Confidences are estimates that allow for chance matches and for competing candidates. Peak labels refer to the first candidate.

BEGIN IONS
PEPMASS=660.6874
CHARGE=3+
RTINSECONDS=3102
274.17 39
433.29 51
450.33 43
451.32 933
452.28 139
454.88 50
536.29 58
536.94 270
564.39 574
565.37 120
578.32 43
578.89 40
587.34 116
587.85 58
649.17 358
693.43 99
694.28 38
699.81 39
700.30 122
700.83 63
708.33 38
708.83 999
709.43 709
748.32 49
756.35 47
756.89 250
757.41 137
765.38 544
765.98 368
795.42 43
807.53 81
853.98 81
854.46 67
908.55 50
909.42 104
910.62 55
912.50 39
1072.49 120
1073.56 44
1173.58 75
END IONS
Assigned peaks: 451.32 y1, 564.39 y2, 693.43 y3, 807.53 y4, 908.55 y5, 454.88 y5^2+, 536.29 y6^2+, 795.42 b5, 909.42 b6, 1072.49 b7, 536.94 b7^2+, 1173.58 b8, 587.34 b8^2+, 708.83 b10^2+, 765.38 b11^2+, 578.32 b8-H2O^2+, 699.81 b10-H2O^2+, 756.35 b11-H2O^2+, 452.28 y1 M+1, 565.37 y2 M+1, 1073.56 b7 M+1
Match: [TMTpro]-QSSSTNYTNELK[TMTpro] - 0.99
Mods: a TMTpro tag on the N-terminus and a TMTpro tag on K12 | Calculated monoisotopic mass: 1979.0457 Da | Matched intensity: 64% | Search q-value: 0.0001 | Source protein: LIM domain and actin-binding protein 1 (LIMA1, Q9UHB6) | Location: 281-292 | Observed mass: 1979.040 Da | Order not shown by the fragments: Q1-T5

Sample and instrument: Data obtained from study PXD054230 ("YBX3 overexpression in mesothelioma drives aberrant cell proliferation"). The sample was sourced from Homo sapiens. Conditions of this sample: material: cultured cells; mixed conditions: mesothelioma patient-derived cell lines 7T, 8T, 13T and healthy primary control cells. The peptides come from proteins digested with trypsin. Instrument: Orbitrap Fusion Lumos (fragmentation by CID). Fragments were measured at unit resolution, so match them within 0.5 m/z.